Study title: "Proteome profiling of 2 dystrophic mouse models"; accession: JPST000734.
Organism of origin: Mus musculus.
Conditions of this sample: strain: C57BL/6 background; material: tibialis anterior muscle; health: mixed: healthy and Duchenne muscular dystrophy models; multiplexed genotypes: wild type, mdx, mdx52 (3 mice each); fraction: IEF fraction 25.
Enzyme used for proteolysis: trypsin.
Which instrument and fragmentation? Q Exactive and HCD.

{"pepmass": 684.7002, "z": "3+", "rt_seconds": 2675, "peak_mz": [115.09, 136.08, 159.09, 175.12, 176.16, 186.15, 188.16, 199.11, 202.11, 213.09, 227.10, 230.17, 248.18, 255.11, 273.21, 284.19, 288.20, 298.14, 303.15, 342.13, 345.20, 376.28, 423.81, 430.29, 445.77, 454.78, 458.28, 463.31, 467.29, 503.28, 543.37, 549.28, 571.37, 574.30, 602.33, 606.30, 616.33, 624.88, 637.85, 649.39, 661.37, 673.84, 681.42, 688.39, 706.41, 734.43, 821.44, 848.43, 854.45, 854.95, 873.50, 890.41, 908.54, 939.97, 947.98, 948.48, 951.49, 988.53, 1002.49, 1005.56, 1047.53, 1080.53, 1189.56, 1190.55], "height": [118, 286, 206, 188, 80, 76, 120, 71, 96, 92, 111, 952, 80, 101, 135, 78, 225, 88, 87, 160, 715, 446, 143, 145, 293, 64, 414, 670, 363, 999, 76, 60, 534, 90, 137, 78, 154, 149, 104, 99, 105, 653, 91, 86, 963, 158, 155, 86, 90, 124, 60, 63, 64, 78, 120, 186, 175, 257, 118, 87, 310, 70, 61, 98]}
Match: (+229.16)-DILYRDPEN(+0.98)GWSK(+229.16) (confidence 99%)
Share of listed intensity explained: 70% | Organism: Mus musculus
Marked peaks:
y1: 376.28
y2: 463.31
y3: 649.39
y4: 706.41
y5: 821.44
y7: 1047.53
y12^2: 854.45
b1: 345.20
b2: 458.28
b3: 571.37
b4: 734.43
b5^2: 445.77
b6: 1005.56
b6^2: 503.28
b8^2: 616.33
b9^2: 673.84
b5-NH3: 873.50
b6-NH3: 988.53
a2: 430.29
a3: 543.37
internal-PE-CO: 199.11
internal-DP: 213.09
internal-PE: 227.10
internal-DPE: 342.13
imm. Y: 136.08
imm. W: 159.09
whole tag: 230.17
y12^2 13C: 854.95